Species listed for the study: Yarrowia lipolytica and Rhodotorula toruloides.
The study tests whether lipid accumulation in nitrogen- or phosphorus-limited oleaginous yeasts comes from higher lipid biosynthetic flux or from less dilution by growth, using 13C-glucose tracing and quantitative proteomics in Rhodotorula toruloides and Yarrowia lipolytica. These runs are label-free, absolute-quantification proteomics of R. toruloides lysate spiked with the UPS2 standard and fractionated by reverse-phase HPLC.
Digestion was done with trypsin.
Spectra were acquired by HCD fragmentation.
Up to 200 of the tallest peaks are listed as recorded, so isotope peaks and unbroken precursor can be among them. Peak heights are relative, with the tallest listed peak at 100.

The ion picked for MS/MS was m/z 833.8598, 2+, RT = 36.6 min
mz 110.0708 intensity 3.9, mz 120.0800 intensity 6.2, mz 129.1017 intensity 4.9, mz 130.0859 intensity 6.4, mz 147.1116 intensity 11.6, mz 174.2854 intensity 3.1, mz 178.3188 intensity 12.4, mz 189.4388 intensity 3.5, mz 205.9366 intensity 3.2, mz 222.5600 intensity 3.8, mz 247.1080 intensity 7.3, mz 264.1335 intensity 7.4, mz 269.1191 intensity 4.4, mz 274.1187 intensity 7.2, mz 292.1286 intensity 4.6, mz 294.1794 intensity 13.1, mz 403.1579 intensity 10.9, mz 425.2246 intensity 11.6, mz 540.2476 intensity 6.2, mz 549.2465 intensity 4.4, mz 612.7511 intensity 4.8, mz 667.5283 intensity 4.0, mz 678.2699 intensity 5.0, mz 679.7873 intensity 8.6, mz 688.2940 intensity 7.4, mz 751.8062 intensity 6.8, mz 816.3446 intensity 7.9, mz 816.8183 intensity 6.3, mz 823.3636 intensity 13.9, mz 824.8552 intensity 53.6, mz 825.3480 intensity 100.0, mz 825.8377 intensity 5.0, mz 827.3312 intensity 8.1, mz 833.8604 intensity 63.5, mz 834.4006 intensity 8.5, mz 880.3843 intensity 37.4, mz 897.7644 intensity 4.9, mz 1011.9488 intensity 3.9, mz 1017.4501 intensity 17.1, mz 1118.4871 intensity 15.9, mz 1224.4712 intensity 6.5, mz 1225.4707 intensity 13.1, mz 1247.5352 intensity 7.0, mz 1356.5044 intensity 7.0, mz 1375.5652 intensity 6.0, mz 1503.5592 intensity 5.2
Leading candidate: QYQETHGPGEDMFK, 99%
Elemental formula: C72H103N19O25S
Calculated monoisotopic mass: 1665.7093 Da
Cleavages seen: 10 of 13
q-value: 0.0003
Observed mass: 1665.705 Da
Order not fixed by the main ion series: Q1-Y2, P8-E10
Peak identities: 110.0708 -> immonium H, 120.0800 -> immonium F, 129.1017 -> y1-H2O, 130.0859 -> y1-NH3, 147.1116 -> y1, 264.1335 -> a2, 274.1187 -> b2-H2O, 292.1286 -> b2, 294.1794 -> y2, 403.1579 -> b3-NH3, 425.2246 -> y3, 540.2476 -> y4, 612.7511 -> b11-H2O²⁺, 678.2699 -> b12-H2O²⁺, 679.7873 -> y12-NH3²⁺, 688.2940 -> y12²⁺, 751.8062 -> b13-H2O²⁺, 823.3636 -> y7, 824.8552 -> prec-H2O²⁺, 825.3480 -> prec-NH3²⁺, 827.3312 -> b7-NH3, 833.8604 -> prec²⁺, 880.3843 -> y8, 1017.4501 -> y9, 1118.4871 -> y10, 1224.4712 -> b11-H2O, 1225.4707 -> b11-NH3, 1247.5352 -> y11, 1356.5044 -> b12-NH3, 1375.5652 -> y12, 1503.5592 -> b13-NH3